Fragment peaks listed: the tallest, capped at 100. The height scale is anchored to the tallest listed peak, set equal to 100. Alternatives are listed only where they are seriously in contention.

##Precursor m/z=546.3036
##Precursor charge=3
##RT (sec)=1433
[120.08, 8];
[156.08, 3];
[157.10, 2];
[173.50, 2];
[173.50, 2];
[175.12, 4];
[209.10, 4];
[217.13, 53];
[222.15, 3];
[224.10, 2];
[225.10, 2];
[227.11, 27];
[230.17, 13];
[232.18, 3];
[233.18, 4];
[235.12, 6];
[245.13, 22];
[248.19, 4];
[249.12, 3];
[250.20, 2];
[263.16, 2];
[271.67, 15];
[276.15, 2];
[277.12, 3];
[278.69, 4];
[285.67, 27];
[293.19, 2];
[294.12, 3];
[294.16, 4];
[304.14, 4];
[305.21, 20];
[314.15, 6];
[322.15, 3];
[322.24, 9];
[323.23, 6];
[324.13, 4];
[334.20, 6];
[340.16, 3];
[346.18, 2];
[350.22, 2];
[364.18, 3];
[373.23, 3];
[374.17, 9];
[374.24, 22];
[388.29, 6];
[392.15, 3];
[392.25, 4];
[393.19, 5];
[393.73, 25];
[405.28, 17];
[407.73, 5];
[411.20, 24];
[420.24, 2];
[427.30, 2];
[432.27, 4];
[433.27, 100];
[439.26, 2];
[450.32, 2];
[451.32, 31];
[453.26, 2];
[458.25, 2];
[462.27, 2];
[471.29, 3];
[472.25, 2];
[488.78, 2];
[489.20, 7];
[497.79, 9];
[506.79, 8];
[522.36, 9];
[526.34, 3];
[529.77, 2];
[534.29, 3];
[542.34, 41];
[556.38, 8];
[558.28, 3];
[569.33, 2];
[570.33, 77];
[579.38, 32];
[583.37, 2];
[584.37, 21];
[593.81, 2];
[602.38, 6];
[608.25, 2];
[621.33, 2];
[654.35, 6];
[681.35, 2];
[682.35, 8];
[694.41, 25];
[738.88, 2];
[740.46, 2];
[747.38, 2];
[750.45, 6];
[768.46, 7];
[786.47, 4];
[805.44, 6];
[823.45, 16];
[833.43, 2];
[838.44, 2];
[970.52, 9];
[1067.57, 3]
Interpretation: (tmtpro)-QHPFEDGAK(tmtpro)
Chance of being right: 99%
Mods: a TMTpro tag on the N-terminus and a TMTpro tag on K9; Molecular formula: C61[13C]14H115N15[15N]4O21; Theoretical neutral mass: 1635.8866 Da; Matched intensity: 60%; Bond coverage: 8 of 8; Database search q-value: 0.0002; From protein: Cyclin-G-associated kinase (Gak, P97874); Protein positions: 260-268; Neutral mass: 1635.889 Da; Residues the ladder does not order: none
Explained peaks: b(1) at 433.27, b(2) at 570.33, PF-CO internal at 217.13, a(2) at 542.34, y(3) at 579.38, y(1) at 451.32, b(2) 2+ at 285.67, y(4) at 694.41, PF internal at 245.13, whole tag at 305.21, a(1) at 405.28, y(5) at 823.45, PFE internal at 374.17, y(6) at 970.52, y(2) at 522.36, Imm-F at 120.08, PFED internal at 489.20, b(3) 2+ at 334.20, HP internal at 235.12, y(5)-H2O at 805.44, b(4) 2+ at 407.73, FE-CO internal at 249.12, FE internal at 277.12, b(7) 2+ at 558.28, y(7) at 1067.57, FED internal at 392.15, y(7) 2+ at 534.29, b(5) 2+ at 472.25, b(6) 2+ at 529.77, y(8)-H2O 2+ at 593.81

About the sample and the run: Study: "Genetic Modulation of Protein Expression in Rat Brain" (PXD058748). The sample was obtained from Rattus norvegicus. The peptides come from proteins digested with trypsin. Run on Orbitrap Fusion, fragmented with HCD.